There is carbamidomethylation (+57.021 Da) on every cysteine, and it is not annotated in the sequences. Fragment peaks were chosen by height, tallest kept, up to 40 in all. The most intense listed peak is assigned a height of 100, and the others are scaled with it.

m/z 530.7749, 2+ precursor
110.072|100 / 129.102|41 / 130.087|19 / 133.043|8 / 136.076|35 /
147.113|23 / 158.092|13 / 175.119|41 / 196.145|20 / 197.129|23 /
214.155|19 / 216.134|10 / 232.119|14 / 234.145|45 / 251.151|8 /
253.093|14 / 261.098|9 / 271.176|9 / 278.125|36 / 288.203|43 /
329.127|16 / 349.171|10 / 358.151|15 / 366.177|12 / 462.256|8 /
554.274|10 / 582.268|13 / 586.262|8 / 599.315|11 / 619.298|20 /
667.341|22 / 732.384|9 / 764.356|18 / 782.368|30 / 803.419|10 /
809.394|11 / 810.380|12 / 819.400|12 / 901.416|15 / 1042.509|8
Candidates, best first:
  QLGYHLDSK [very strong, 99%]
Molecular formula: C47H73N13O15
Bonds covered: 6 of 8
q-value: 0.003
Measured neutral mass: 1059.535 Da
Order taken from the database: Q1-L2, G3-Y4
Fragment matches: {"imm(H)": 110.072, "y1-H2O": 129.102, "y1-NH3": 130.087, "imm(Y)": 136.076, "y1": 147.113, "a2": 214.155, "y2-H2O": 216.134, "y2": 234.145, "internal HL": 251.151, "a3": 271.176, "y3": 349.171, "internal GYH": 358.151, "internal HLD": 366.177, "y4": 462.256, "b5-NH3": 582.268, "y5": 599.315, "b7-H2O": 809.394, "b7-NH3": 810.380, "y7": 819.400}

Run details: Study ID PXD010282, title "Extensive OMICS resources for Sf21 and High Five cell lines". Organisms in this study: Spodoptera frugiperda and Trichoplusia ni. Recorded for this sample: strain: Sf21; material: cells; extract: tryptic peptides, high pH reversed-phase prefractionated; method: MaxQuant Andromeda peak list, HCD FTMS. The enzyme used for digestion was trypsin. Where isotope peaks gave a fragment's charge, it was converted to its singly charged m/z.